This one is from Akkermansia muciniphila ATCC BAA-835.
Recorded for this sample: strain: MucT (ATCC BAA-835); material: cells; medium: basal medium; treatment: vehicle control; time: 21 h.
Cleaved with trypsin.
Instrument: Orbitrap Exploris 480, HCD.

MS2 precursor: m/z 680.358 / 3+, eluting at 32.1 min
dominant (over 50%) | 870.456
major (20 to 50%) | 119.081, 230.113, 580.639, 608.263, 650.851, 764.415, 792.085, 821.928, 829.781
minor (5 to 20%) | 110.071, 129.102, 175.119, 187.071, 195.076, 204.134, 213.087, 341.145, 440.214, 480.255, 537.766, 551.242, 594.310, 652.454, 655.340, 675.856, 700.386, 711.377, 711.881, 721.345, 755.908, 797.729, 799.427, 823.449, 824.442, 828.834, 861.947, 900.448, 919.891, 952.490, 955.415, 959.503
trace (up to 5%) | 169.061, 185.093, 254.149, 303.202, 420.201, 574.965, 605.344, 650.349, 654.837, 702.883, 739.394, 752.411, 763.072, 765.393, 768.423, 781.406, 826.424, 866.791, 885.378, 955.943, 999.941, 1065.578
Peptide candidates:
  EGIPDQVLIDSGLANRGER 0.75
  EGLPDQVLIDSGLANRGER 0.20
These differ only by I and L, which have the same mass.
Assignments (first sequence): 169.06 [b2-H2O], 175.12 [y1], 185.09 [internal PD-CO], 187.07 [b2], 213.09 [internal PD], 341.15 [internal PDQ], 440.21 [internal PDQV], 480.26 [y9 2+], 537.77 [y10 2+], 580.64 [y16 3+], 594.31 [y11 2+], 650.85 [y12 2+], 700.39 [y13 2+], 721.35 [b7-H2O], 755.91 [y14-NH3 2+], 764.42 [y14 2+], 821.93 [y15 2+], 861.95 [y16-NH3 2+], 870.46 [y16 2+], 959.50 [y9]